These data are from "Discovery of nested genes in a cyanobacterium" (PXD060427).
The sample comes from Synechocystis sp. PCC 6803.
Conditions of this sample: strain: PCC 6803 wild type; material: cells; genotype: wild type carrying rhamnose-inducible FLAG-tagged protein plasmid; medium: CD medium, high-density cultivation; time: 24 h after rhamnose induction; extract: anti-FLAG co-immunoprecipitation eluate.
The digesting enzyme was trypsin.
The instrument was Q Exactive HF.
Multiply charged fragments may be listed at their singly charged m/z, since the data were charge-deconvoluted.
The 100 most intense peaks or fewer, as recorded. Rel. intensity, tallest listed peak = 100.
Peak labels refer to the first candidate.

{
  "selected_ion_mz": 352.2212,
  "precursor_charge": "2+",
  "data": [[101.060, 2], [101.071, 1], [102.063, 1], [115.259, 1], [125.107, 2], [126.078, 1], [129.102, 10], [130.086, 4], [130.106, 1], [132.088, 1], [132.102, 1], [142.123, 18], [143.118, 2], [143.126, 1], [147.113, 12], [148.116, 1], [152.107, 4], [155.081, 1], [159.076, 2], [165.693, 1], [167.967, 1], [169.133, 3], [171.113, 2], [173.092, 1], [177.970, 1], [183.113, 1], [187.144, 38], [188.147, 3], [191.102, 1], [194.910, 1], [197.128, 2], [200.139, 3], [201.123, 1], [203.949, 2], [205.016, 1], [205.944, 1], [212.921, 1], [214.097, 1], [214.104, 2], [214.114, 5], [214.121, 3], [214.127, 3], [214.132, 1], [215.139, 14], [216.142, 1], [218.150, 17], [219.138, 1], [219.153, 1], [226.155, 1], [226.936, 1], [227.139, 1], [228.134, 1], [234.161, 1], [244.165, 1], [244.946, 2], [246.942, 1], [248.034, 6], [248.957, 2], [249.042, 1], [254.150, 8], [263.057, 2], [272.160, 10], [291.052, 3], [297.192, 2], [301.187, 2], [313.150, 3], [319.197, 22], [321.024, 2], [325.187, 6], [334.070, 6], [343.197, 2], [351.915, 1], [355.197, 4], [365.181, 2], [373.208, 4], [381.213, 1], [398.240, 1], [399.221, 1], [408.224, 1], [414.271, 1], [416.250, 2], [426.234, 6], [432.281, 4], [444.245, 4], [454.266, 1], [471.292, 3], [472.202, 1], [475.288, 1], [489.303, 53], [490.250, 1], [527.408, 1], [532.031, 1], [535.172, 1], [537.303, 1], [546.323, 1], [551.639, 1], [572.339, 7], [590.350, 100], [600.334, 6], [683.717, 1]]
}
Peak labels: 129.102 is y(1)-H2O; 130.086 is y(1)-NH3; 130.106 is y(1)-H2O iso1; 143.118 is int GL-CO; 147.113 is y(1); 148.116 is y(1) iso1; 155.081 is int TA-H2O; 159.076 is int TG; 171.113 is int GL; 173.092 is int TA; 187.144 is a(2); 188.147 is a(2) iso1; 197.128 is b(2)-H2O; 200.139 is y(2)-H2O; 201.123 is y(2)-NH3; 215.139 is b(2); 216.142 is b(2) iso1; 218.150 is y(2); 219.153 is y(2) iso1; 244.165 is a(3); 254.150 is b(3)-H2O; 272.160 is b(3); 301.187 is y(3)-H2O; 319.197 is y(3); 343.197 is int GLTA; 373.208 is int TGLT; 414.271 is y(4)-H2O; 432.281 is y(4); 471.292 is y(5)-H2O; 489.303 is y(5); 572.339 is y(6)-H2O; 590.350 is y(6)
Candidate: ITGLTAK, probability 0.99
Modified residues: none; Calculated mass: 702.4276 Da; Intensity explained: 73%; Backbone bonds with an ion: 6 of 6; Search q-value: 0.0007; Taxon: Synechocystis sp.; Neutral mass: 702.428 Da